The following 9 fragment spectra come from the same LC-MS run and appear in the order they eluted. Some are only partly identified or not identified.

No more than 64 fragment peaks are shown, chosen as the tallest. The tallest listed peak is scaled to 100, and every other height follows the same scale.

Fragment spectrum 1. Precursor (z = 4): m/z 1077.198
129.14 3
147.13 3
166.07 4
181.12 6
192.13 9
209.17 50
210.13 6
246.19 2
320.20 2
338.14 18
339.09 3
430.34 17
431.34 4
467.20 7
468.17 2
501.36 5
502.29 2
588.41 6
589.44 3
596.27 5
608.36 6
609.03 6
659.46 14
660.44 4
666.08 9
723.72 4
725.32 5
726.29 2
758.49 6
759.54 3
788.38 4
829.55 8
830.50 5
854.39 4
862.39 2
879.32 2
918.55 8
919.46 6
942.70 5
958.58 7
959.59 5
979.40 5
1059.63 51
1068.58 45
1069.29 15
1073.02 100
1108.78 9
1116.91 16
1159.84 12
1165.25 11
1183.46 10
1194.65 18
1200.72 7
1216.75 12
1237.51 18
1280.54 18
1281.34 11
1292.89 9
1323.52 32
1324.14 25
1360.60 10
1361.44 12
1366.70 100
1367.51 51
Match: AHEEEEEEEEENRDEEEGEATTEEDDKEEAVASAPSVK with an M+1 precursor - 55% / AHEEEEEEEEEN[+0.9840]RDEEEGEATTEEDDKEEAVASAPSVK - 15%
Either deamidation, or the instrument picked a heavier isotope.
Peaks accounted for (top candidate): 129.14 = y1-18, 147.13 = y1, 181.12 = a2, 209.17 = b2, 246.19 = y2, 320.20 = b3-18, 338.14 = b3, 430.34 = y4, 431.34 = y4 13C, 467.20 = b4, 468.17 = b4 13C, 501.36 = y5, 502.29 = y5 13C, 588.41 = y6, 596.27 = b5, 608.36 = y12^2+, 659.46 = y7, 660.44 = y7 13C, 666.08 = y13^2+, 725.32 = b6, 726.29 = b6 13C, 758.49 = y8, 759.54 = y8 13C, 829.55 = y9, 830.50 = y9 13C, 854.39 = b7, 958.58 = y10, 959.59 = y10 13C, 979.40 = y27^3+, 1116.91 = b28^3+, 1159.84 = b29^3+, 1165.25 = b19^2+, 1183.46 = b30^3+, 1194.65 = y32^3+, 1200.72 = b20^2+, 1237.51 = y33^3+, 1280.54 = y34^3+, 1292.89 = b34^3+ or b22-18^2+, 1323.52 = y35^3+, 1324.14 = y25-18^2+

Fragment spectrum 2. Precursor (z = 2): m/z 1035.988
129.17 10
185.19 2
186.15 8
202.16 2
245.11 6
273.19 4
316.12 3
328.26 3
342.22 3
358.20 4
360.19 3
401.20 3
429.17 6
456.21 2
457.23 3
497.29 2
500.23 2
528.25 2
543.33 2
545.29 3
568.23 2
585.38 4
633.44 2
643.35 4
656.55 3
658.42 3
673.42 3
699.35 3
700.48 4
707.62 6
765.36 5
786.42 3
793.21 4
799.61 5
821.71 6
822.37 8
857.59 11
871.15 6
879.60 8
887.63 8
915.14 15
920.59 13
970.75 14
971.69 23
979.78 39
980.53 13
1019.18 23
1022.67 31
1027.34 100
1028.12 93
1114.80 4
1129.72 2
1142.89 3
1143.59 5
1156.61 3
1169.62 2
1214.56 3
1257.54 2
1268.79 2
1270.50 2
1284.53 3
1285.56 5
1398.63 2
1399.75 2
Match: not identified

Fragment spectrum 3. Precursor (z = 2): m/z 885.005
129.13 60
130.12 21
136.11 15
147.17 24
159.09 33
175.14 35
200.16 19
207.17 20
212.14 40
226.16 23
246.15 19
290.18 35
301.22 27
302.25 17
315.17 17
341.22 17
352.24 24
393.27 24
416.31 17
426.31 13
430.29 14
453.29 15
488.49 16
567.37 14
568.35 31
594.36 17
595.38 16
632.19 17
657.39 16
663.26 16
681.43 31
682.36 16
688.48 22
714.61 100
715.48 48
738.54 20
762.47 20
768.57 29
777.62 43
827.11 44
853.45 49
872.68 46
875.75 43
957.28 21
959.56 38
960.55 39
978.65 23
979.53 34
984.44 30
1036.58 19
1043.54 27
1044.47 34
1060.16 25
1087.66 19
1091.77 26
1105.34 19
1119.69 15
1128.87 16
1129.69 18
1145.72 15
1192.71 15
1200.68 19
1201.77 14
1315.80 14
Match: LTHTDLKPENILFVK with an M+1 precursor - 99%
Share of listed intensity explained: 29% | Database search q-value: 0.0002
Peaks accounted for: 129.13 = y1-18, 147.17 = y1, 246.15 = y2, 352.24 = b3, 393.27 = y3, 453.29 = b4, 488.49 = y4-18, 568.35 = b5, 663.26 = b6-18, 681.43 = b6, 682.36 = b6 13C, 688.48 = b12^2+, 777.62 = y13^2+, 875.75 = parent-18^2+, 959.56 = y8, 1087.66 = y9, 1200.68 = y10, 1201.77 = y10 13C, 1315.80 = y11

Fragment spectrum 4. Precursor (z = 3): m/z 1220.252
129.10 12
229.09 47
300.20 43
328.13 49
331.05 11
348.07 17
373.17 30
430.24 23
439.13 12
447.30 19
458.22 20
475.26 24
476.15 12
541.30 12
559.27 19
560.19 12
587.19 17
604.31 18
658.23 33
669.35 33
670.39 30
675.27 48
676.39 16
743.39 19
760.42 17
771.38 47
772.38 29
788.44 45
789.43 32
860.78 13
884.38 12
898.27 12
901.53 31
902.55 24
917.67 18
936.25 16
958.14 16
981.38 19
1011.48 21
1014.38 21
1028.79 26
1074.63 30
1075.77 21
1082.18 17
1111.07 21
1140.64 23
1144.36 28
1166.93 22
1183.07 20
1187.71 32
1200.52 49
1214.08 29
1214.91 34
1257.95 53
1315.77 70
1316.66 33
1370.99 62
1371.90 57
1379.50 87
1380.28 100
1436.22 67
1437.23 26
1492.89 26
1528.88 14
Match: GGNVFEALIQDDSEEEEEEEEN[+0.9840]RVLKPAKPEK - 25%
Peaks accounted for: 129.10 = y1-18, 229.09 = b3, 328.13 = b4, 373.17 = y3, 458.22 = b5-17, 475.26 = b5, 587.19 = b6-17, 604.31 = b6, 658.23 = b7-17, 669.35 = y6, 675.27 = b7, 676.39 = b7 13C, 771.38 = b8-17, 772.38 = b8-17 13C, 788.44 = b8, 884.38 = b9-17, 901.53 = b9, 958.14 = y24^3+, 1011.48 = b10-18, 1144.36 = y29^3+ or b11, 1200.52 = y20^2+, 1257.95 = y21^2+, 1315.77 = y22^2+, 1379.50 = y23^2+, 1436.22 = y24^2+, 1492.89 = y25^2+

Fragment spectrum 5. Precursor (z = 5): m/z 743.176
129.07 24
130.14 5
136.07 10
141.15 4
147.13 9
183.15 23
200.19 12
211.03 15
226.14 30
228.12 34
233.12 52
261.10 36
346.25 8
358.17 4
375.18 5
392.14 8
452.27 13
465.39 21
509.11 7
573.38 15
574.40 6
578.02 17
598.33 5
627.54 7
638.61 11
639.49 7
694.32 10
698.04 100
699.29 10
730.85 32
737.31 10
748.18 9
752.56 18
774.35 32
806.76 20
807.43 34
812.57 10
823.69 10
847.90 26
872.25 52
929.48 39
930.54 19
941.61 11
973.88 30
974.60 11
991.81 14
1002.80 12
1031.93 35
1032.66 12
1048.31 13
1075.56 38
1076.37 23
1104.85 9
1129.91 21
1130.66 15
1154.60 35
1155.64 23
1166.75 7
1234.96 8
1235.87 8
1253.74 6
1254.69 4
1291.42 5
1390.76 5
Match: INPYMSSPCHIEMILTEKEQIVPKPEEEVAQK with an M+1 precursor - 85%
Share of listed intensity explained: 51%
Peaks accounted for: 129.07 = y1-18, 136.07 = imm Y, 147.13 = y1, 200.19 = a2, 211.03 = b2-17, 228.12 = b2, 346.25 = y3, 465.39 = y8^2+, 578.02 = y10^2+, 627.54 = y11^2+, 699.29 = y18^3+, 748.18 = y13^2+, 752.56 = b13^2+, 812.57 = y14^2+, 823.69 = y21^3+, 872.25 = b8-18, 929.48 = y8, 930.54 = y8 13C, 973.88 = y25^3+, 991.81 = y17^2+, 1002.80 = y26^3+, 1031.93 = y27^3+, 1048.31 = y18^2+, 1075.56 = y28^3+, 1104.85 = y19^2+, 1129.91 = y29^3+, 1130.66 = b10, 1154.60 = y10, 1155.64 = y10 13C, 1234.96 = y21^2+, 1253.74 = y11, 1254.69 = y11 13C, 1291.42 = y22^2+

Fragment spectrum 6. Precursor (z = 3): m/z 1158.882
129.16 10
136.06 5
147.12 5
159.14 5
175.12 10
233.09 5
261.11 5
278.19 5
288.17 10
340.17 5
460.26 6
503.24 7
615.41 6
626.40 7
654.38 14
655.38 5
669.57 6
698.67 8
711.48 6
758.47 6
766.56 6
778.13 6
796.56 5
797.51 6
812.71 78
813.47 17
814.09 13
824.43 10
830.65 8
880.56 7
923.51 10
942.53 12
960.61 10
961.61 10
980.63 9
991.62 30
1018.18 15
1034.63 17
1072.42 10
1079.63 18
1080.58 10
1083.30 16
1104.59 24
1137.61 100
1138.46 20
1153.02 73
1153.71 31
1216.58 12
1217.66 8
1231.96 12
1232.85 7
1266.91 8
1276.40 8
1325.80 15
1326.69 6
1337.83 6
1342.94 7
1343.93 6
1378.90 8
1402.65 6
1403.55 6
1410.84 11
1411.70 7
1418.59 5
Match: YPIEHGIITNWDDM[+15.9949]EKIWHHTFYNELR with an M+1 precursor - 60% / YPIEHGIITN[+0.9840]WDDM[+15.9949]EKIWHHTFYNELR - 15%
Either deamidation, or the instrument picked a heavier isotope.
Peaks accounted for (top candidate): 159.14 = imm W, 175.12 = y1, 233.09 = a2, 261.11 = b2, 288.17 = y2, 503.24 = b4, 758.47 = y11^2+, 778.13 = b13^2+, 824.43 = y6-17, 923.51 = b8, 942.53 = y7, 960.61 = y14^2+, 991.62 = y23^3+, 1018.18 = y15^2+, 1079.63 = y8, 1080.58 = y8 13C, 1104.59 = y26^3+, 1216.58 = y9, 1217.66 = y9 13C, 1266.91 = b20^2+, 1276.40 = y19^2+, 1402.65 = y10

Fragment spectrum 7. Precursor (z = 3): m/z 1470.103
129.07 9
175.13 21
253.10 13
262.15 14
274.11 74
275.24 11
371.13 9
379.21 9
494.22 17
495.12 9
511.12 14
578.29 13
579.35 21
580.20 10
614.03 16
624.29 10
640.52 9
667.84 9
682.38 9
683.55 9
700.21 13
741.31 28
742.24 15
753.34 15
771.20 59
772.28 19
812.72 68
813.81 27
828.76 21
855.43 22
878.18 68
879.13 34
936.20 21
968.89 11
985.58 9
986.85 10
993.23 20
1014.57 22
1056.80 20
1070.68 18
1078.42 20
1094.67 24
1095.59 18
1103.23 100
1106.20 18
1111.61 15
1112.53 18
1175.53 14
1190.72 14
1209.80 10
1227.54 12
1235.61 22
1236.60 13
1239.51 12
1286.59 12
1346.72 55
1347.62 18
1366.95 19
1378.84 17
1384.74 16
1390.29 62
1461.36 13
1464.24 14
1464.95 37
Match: KLHDEEIQELQAQIQEQHVQIDVDVSKPDLTAALRDVR with an M+1 precursor - 85%
Share of listed intensity explained: 33%
Peaks accounted for: 175.13 = y1, 274.11 = y2, 371.13 = y3-18, 379.21 = b3, 494.22 = b4, 614.03 = y11^2+, 682.38 = b11^2+, 771.20 = y14^2+, 878.18 = y16^2+, 1014.57 = y9, 1111.61 = y10-18, 1235.61 = b10, 1236.60 = b10 13C, 1346.72 = b11-17, 1347.62 = b11-17 13C, 1366.95 = y24^2+, 1378.84 = b36^3+

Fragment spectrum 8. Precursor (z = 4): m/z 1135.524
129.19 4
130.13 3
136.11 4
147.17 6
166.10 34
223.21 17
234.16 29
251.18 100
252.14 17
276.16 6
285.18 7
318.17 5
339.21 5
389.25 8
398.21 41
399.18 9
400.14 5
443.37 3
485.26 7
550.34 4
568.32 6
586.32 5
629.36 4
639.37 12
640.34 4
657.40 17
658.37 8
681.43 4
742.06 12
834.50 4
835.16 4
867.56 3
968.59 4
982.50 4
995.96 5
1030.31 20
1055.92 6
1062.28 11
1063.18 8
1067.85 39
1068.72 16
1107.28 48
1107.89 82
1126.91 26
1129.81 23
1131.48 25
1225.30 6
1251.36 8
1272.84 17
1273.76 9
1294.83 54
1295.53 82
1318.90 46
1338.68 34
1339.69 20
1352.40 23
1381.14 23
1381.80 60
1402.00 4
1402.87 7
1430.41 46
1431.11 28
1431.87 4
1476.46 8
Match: IHFSTAPIQVFSTYSNEDYDRRNEDVDPMAASAEYELEK with an M+1 precursor - 75% / IHFSTAPIQVFSTYSNEDYDRRN[+0.9840]EDVDPMAASAEYELEK - 5%
Peaks accounted for (top candidate): 129.19 = y1-18, 136.11 = imm Y, 147.17 = y1, 223.21 = a2, 234.16 = b4-18^2+ or b2-17, 251.18 = b2, 276.16 = y2, 389.25 = y3, 398.21 = b3, 399.18 = b3 13C, 485.26 = b4, 568.32 = b5-18, 586.32 = b5, 629.36 = a6, 639.37 = b6-18, 640.34 = b6-18 13C, 657.40 = b6, 658.37 = b6 13C, 681.43 = y5, 742.06 = y19^3+, 867.56 = b8, 968.59 = y8, 1067.85 = b27^3+, 1251.36 = y21^2+, 1294.83 = y33^3+, 1338.68 = y12, 1339.69 = y12 13C, 1352.40 = y35^3+, 1381.14 = y36^3+, 1430.41 = y24^2+

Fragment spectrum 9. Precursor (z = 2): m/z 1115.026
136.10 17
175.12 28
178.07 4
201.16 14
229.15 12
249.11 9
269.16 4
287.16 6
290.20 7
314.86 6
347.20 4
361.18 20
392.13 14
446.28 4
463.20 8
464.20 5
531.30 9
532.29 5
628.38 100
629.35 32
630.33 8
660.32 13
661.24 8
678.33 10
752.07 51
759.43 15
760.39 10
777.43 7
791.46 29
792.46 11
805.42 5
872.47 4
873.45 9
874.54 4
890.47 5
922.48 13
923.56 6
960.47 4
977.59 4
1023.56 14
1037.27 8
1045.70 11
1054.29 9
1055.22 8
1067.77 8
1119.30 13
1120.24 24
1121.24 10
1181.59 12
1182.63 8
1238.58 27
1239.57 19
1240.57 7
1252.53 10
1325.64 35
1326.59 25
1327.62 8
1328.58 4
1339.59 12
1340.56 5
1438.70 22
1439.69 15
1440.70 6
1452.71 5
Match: DLYANN[+0.9840]VLSGGTTMYPGIADR - 55% / DLYAN[+0.9840]NVLSGGTTMYPGIADR - 35%
The site of the modification is ambiguous.
Peaks accounted for (top candidate): 136.10 = imm Y, 175.12 = y1, 201.16 = a2, 229.15 = b2, 290.20 = y2, 361.18 = y3, 392.13 = b3, 446.28 = b4-17, 463.20 = b4, 531.30 = y5, 628.38 = y6, 629.35 = y6 13C, 791.46 = y7 or b7, 922.48 = y8, 923.56 = y8 13C, 1023.56 = y9, 1181.59 = y11, 1182.63 = y11 13C, 1238.58 = y12, 1239.57 = y12 13C, 1325.64 = y13, 1326.59 = y13 13C, 1438.70 = y14 or b14

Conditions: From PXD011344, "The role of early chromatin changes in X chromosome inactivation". The biological source of the sample is Mus musculus. Proteins were proteolysed with trypsin. The mass spectrometer used was Orbitrap Fusion, with HCD as the fragmentation method. MS2 resolution: low (0.5 m/z tolerance).